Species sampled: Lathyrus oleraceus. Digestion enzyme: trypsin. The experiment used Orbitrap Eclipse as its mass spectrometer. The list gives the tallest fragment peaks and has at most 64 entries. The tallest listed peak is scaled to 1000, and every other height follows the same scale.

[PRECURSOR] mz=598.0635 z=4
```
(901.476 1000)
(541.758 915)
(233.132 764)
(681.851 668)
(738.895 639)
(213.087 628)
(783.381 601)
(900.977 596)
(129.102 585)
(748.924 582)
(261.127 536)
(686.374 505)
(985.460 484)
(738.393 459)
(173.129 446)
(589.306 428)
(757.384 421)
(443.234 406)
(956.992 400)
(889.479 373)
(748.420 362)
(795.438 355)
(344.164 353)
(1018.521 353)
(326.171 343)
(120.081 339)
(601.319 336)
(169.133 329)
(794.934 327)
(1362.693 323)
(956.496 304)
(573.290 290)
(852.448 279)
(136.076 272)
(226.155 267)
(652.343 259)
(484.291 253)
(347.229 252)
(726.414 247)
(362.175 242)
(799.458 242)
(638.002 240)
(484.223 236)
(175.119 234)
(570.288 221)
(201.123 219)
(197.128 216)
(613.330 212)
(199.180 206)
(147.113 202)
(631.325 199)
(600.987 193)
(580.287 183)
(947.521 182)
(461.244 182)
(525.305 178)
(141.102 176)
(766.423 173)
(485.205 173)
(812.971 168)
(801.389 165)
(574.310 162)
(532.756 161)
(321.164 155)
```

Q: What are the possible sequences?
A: M(+15.99)LTVQPDLITDKEYLEHSIK
ID confidence: 99%

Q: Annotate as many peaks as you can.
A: y1 147.113, y3 347.229, y4 484.291, y5 613.330, y6 726.414, y7 889.479, y8 1018.521, y10 2+ 631.325, y11 1362.693, y11 2+ 681.851, y12 2+ 738.393, y13 2+ 794.934, y14 2+ 852.448, y15 2+ 900.977, y15 3+ 600.987, b2 261.127, b3 362.175, b4 461.244, b5 589.306, b7 801.389, y1-H2O 129.102, y16-NH3 2+ 956.496, b2-CH4SO 197.128, b3-H2O 344.164, b4-H2O 443.234, b5-CH4SO 525.305, b7-H2O 783.381, a2 233.132, int(TV-CO) 173.129, int(TV) 201.123, int(PD) 213.087, int(PDL) 326.171, immonium Y 136.076, y15 3+ 13C 601.319, y12 2+ 13C 738.895, y13 2+ 13C 795.438, y15 2+ 13C 901.476, y16-NH3 2+ 13C 956.992

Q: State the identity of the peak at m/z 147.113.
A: m/z 147.113 represents y1, namely the last residue (K), charge 1+.

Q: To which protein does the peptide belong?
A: Fructokinase-like 2 (KIW84_023860, A0A9D4YIK8, Pisum sativum), residues 514 to 533.

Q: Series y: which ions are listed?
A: y1, y3, y4, y5, y6, y7, y8, y10, y11, y12, y13, y14 and y15.

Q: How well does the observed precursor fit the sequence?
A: The theoretical value, m/z 598.0634, yields a relative error of +0.1 ppm.